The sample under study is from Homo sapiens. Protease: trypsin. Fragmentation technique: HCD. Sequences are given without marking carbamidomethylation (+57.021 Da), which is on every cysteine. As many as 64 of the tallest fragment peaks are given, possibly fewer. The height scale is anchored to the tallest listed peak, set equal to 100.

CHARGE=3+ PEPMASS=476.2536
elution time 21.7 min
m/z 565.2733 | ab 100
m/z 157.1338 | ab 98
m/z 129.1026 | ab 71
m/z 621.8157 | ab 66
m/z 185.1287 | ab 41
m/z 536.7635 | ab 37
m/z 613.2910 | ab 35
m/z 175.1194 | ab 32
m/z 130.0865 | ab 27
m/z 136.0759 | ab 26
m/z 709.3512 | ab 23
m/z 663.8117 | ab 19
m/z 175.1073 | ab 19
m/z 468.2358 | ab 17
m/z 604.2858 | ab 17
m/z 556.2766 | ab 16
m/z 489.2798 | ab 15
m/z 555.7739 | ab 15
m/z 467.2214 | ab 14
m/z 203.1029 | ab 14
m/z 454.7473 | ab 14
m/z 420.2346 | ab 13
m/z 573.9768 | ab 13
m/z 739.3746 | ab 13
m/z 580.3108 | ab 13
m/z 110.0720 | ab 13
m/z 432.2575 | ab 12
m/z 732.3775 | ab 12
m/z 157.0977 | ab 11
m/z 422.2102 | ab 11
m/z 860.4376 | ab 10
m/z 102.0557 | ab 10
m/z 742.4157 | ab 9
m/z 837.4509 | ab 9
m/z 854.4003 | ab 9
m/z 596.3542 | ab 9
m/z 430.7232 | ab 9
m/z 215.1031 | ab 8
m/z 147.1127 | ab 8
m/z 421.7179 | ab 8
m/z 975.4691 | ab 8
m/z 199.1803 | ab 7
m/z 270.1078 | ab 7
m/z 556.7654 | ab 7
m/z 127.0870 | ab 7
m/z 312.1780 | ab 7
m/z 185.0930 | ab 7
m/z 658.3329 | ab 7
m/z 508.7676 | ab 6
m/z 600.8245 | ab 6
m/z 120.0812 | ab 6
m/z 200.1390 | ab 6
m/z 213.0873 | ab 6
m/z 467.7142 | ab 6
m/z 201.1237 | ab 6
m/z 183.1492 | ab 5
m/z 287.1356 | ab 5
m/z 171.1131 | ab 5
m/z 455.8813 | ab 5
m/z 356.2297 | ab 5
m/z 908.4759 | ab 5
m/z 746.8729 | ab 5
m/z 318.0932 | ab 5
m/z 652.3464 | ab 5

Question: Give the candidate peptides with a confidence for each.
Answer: ALIGPDQKEYHR
Confidence: high, 99%

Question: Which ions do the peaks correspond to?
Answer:
* 175.1194 = y1
* 312.1780 = y2
* 604.2858 = y4
* 732.3775 = y5
* 860.4376 = y6
* 430.7232 = y6++
* 975.4691 = y7
* 536.7635 = y8++
* 565.2733 = y9++
* 621.8157 = y10++
* 185.1287 = b2
* 421.7179 = y6-H2O++
* 422.2102 = y6-NH3++
* 556.7654 = y9-NH3++
* 157.1338 = a2
* 171.1131 = internal-IG
* 185.0930 = internal-PD-CO
* 213.0873 = internal-PD
* 270.1078 = internal-GPD
* 102.0557 = immonium E
* 110.0720 = immonium H
* 136.0759 = immonium Y

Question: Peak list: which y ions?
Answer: y1, y2, y4, y5, y6, y7, y8, y9 and y10.